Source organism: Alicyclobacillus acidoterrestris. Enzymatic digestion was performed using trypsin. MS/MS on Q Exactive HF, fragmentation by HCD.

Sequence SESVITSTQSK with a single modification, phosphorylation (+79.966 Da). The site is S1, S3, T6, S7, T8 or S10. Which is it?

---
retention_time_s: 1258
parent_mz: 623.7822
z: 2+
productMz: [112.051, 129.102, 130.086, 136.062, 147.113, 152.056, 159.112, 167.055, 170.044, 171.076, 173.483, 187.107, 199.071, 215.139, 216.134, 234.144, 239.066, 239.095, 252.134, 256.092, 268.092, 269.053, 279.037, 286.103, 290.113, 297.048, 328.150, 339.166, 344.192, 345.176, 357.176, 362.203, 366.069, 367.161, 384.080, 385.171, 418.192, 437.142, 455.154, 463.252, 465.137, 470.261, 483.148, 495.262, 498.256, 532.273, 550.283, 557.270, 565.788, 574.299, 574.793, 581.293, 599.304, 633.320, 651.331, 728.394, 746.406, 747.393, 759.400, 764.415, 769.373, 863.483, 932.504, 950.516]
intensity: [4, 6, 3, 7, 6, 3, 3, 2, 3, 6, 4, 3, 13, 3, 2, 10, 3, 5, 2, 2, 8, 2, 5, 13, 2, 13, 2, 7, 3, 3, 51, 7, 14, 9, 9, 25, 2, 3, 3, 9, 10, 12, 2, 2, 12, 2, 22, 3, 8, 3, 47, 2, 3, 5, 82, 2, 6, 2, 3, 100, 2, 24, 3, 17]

The ions b2 at 297.048 and y9 at 950.516 fit S1 and not S3. Evidence: y6 at 651.331, y7 at 764.415 and y8 at 863.483. Fits S1. Does not fit T6. y6 at 651.331, y7 at 764.415 and y8 at 863.483: consistent with S1, not with S7. site: S1 | peptide: S[Phospho]ESVITSTQSK.

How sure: 99%
Peak annotations: 129.102 (y1-H2O), 130.086 (y1-NH3), 147.113 (y1), 159.112 (SV-CO internal), 187.107 (SV internal), 199.071 (b2-H3PO4), 215.139 (IT internal), 216.134 (y2-H2O), 234.144 (y2), 269.053 (a2), 279.037 (b2-H2O), 286.103 (b3-H3PO4), 297.048 (b2), 344.192 (y3-H2O), 345.176 (y3-NH3), 362.203 (y3), 366.069 (b3-H2O), 384.080 (b3), 385.171 (b4-H3PO4), 418.192 (TSTQ internal), 455.154 (a4), 463.252 (y4), 465.137 (b4-H2O), 483.148 (b4), 498.256 (b5-H3PO4), 532.273 (y5-H2O), 550.283 (y5), 574.793 (precursor-H3PO4(2+)), 599.304 (b6-H3PO4), 633.320 (y6-H2O), 651.331 (y6), 746.406 (y7-H2O), 747.393 (y7-NH3), 764.415 (y7), 863.483 (y8), 932.504 (y9-H2O), 950.516 (y9)